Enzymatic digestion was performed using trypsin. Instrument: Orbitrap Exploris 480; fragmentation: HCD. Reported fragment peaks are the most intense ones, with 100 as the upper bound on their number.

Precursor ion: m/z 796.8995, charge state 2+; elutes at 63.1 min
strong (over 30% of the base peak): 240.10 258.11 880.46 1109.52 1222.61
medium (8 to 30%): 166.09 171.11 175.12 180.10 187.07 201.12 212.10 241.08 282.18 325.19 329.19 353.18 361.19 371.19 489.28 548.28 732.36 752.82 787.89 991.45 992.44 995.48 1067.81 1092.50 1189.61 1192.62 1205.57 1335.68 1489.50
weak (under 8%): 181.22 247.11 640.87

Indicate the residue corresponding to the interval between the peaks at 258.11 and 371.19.
For a gap of 113.08, the match is leucine or isoleucine (L/I), with residue mass 113.08.

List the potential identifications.
EQILNDYLDRGEK
Certainty: firm, 99%

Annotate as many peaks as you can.
m/z 489.28: y4
m/z 880.46: y7
m/z 995.48: y8
m/z 1109.52: y9
m/z 1222.61: y10
m/z 1335.68: y11
m/z 258.11: b2
m/z 371.19: b3
m/z 1092.50: y9-NH3
m/z 1205.57: y10-NH3
m/z 240.10: b2-H2O
m/z 241.08: b2-NH3
m/z 353.18: b3-H2O
m/z 787.89: parent-H2O²⁺
m/z 548.28: YLDR internal

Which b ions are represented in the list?
b2 and b3.

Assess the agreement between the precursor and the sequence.
Theoretical m/z 796.8994; mass error +0.2 ppm.